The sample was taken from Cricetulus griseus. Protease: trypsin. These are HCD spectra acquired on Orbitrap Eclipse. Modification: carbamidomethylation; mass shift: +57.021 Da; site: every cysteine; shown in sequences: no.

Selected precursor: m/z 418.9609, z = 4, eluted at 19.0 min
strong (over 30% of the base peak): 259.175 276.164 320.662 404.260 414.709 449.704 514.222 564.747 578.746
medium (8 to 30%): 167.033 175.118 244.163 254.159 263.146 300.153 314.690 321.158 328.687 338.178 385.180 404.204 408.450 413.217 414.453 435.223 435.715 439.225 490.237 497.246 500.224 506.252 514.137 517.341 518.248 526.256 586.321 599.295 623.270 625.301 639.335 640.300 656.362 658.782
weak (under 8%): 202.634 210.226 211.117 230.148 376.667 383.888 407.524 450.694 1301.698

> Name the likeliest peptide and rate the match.
1) RPRDDEEEELKTR, almost certain, 99%

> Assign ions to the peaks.
* 578.75 = b9(2+)
* 514.22 = b8(2+)
* 404.26 = y3
* 449.70 = b7(2+)
* 276.16 = y2
* 259.18 = y4(2+)
* 414.71 = precursor-NH3(4+)
* 320.66 = b5(2+)
* 175.12 = y1
* 414.45 = precursor-H2O(4+)
* 517.34 = y4
* 506.25 = y12(3+)
* 254.16 = b2
* 385.18 = b6(2+)
* 263.15 = b4(2+)
* 314.69 = y5-H2O(2+)
* 623.27 = y10-H2O(2+)
* 230.15 = int KT
* 202.63 = y3(2+)
* 376.67 = b6-NH3(2+)

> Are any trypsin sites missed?
It contains 2, located after R3 and K11.

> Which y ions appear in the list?
y1, y2, y3, y4 and y12.